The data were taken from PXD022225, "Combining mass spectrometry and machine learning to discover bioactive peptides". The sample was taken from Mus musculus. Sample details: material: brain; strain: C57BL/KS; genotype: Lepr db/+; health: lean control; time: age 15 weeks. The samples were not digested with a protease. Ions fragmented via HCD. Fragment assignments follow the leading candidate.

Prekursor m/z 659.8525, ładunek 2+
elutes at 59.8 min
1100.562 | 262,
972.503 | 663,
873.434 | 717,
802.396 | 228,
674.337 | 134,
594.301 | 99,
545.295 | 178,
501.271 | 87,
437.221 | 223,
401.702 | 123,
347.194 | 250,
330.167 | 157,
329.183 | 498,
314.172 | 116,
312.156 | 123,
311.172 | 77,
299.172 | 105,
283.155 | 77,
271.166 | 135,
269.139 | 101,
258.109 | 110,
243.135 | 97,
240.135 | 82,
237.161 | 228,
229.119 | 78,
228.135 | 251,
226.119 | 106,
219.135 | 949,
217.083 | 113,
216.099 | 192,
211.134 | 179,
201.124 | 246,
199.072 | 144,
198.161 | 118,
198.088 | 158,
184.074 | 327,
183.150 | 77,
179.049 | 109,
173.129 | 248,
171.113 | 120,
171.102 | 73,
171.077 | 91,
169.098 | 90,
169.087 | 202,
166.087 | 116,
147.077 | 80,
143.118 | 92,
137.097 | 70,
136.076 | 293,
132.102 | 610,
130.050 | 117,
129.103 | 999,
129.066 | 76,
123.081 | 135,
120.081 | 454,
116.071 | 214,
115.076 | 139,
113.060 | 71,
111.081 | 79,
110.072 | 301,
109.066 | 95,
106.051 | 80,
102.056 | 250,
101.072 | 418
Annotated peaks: y1 +L 132.102, y2 +S 219.135, y3 +Q 347.194, b5 545.295, b6 +E 674.337, b7 +Q 802.396, b7²⁺ 401.702, b8 +A 873.434, b8²⁺ 437.221, b9 +V 972.503, b10 +Q 1100.562, b11²⁺ +S 594.301, y2-H2O 201.124, y3-H2O 329.183, y3-NH3 330.167, internal QAV 299.172, immonium Q 101.072, immonium E 102.056
Peptide: KSSEIEQAVQSL
Probability: 99%
Alternative assignments: none
Modifications: none
Theoretical neutral mass: 1317.6776 Da
Error: +9.7 ppm
Bonds covered: 7 of 11
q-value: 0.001
Species: Mus musculus
Neutral mass: 1317.690 Da
Stretches of unproven order: K1-I5